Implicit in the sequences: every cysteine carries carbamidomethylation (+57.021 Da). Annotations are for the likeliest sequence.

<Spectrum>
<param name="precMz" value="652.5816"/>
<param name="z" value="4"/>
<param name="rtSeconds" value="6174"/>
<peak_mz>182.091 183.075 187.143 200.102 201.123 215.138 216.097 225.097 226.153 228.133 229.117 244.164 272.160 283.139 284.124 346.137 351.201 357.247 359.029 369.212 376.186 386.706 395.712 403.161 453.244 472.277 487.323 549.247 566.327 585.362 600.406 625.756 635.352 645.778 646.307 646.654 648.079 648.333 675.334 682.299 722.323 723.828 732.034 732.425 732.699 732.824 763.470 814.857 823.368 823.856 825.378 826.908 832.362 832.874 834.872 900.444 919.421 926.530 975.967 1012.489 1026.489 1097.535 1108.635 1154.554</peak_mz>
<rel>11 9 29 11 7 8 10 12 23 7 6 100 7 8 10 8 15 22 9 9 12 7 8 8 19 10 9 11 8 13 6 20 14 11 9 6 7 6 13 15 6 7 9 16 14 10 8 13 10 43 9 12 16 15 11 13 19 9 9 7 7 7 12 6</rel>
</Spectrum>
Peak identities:
244.164: y2
823.856: b16-NH3²⁺
187.143: internal TI-CO
226.153: y2-H2O
357.247: y3
453.244: b5-H2O
732.425: y6
832.362: b16²⁺
900.444: y16²⁺
585.362: y5
675.334: y18³⁺
376.186: internal FLD
225.097: internal SH
826.908: y15²⁺
200.102: b2
182.091: b2-H2O
284.124: b3-NH3
823.368: b16-H2O²⁺
472.277: y4
183.075: b2-NH3
732.034: y20³⁺
566.327: b6-H2O
283.139: b3-H2O
395.712: b8-H2O²⁺
215.138: internal TI
228.133: y4-NH3²⁺
1097.535: y9
1012.489: y18²⁺
648.079: parent-H2O⁴⁺
272.160: internal TIG
201.123: internal IS
648.333: parent-NH3⁴⁺
229.117: internal LD
1154.554: y10
Candidates, best first: {"QATIGISHFAQDALGDIVFLDLPK + a calcium ion in place of two protons (+37.947 Da) (site open)": "fairly high"}
From protein: Glycine cleavage system H protein (gcvH, A0A0K2GBJ0); Location: 21-44; Protein's organism: Nitrospira moscoviensis

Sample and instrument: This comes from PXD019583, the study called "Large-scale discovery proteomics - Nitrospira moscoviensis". Species sampled: Nitrospira moscoviensis. Experimental condition: run type: fraction series; strain: M-1; genome: NZ_CP011801.1; material: cells; medium: NOB mineral salts medium with nitrite; setting: membrane bioreactor, steady state; extract: soluble protein fraction, high pH reversed-phase fractionated; fraction: high pH fraction 6. Peptides were generated by digestion with trypsin. The peptides were measured on Q Exactive.